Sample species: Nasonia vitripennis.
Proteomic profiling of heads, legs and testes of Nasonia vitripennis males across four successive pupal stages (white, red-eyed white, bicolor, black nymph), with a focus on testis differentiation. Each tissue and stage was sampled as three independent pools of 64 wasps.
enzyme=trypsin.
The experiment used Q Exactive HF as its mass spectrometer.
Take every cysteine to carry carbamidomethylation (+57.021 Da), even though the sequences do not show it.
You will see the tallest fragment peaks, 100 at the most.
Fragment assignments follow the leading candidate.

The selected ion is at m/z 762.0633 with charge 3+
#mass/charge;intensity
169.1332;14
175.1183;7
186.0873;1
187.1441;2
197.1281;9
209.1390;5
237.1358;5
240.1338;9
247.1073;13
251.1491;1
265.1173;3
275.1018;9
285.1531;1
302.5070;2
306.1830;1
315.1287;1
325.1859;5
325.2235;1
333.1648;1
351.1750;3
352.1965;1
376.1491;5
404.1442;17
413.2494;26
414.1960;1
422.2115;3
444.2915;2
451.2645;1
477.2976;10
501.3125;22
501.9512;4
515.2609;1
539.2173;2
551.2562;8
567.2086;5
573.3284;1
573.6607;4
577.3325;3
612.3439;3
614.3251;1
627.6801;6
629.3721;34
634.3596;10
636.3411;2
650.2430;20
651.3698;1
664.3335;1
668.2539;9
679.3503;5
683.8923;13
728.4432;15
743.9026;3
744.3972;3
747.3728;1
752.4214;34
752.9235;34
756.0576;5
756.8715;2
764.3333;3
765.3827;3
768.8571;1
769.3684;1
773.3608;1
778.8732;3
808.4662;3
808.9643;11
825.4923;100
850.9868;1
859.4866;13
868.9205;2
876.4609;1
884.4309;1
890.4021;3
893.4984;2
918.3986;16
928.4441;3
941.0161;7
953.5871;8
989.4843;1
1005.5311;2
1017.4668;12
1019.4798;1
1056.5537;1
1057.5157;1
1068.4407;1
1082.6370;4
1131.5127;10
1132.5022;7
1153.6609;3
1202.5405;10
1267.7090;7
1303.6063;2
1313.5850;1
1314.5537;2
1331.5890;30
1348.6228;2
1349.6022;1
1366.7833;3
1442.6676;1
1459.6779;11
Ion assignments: y1+ +R (175.1183), y4+ +AVV (444.2915), y5+ +G (501.3125), y6+ +Q (629.3721), y7+ +V (728.4432), y8+ +P (825.4923), y8++ (413.2494), y9+ +K (953.5871), y9++ (477.2976), y10+ +E (1082.6370), y11+ +A (1153.6609), y11++ (577.3325), y12+ +N (1267.7090), y12++ (634.3596), y13+ +V (1366.7833), y13++ (683.8923), y14++ +H (752.4214), y15++ +I (808.9643), y16++ +T (859.4866), y17++ +Y (941.0161), y17+++ (627.6801), y18++ +E (1005.5311), b2+ +[-17.0265]-QY (275.1018), b3+ +E (404.1442), b4+ +Y (567.2086), b5+ +T (668.2539), b7+ +IH (918.3986), b8+ +V (1017.4668), b9+ +N (1131.5127), b10+ +A (1202.5405), b11+ +E (1331.5890), b12+ +K (1459.6779), b13++ +P (778.8732), y6-NH3+ (612.3439), y8-NH3+ (808.4662), y14-NH3++ (743.9026), b5-H2O+ (650.2430), b11-H2O+ (1313.5850), b11-NH3+ (1314.5537), b12-NH3+ (1442.6676), a2+ (247.1073), a3+ (376.1491), a7+ (890.4021), precursor-H2O+++ (756.0576), internal-PV-CO (169.1332), internal-NA (186.0873), internal-PV (197.1281), internal-HV-CO (209.1390), internal-HV (237.1358), internal-IH (251.1491), internal-YT (265.1173), internal-VNA (285.1531), internal-NAE (315.1287), internal-PVQ (325.1859), internal-KPV (325.2235), internal-HVN (351.1750), internal-TIH (352.1965), internal-VNAE (414.1960), internal-HVNA (422.2115), internal-TIHV (451.2645), internal-YTIH (515.2609), y14++ M+1 (752.9235)
Sequences that fit: {"[-17.0265]-QYEYTIHVNAEKPVQGAVVR": "high"}
PTMs: cyclisation to pyroglutamate on the N-terminus
Monoisotopic mass: 2283.1648 Da
Error: +1.4 ppm
Matched intensity: 87%
Precursor neutral mass: 2283.168 Da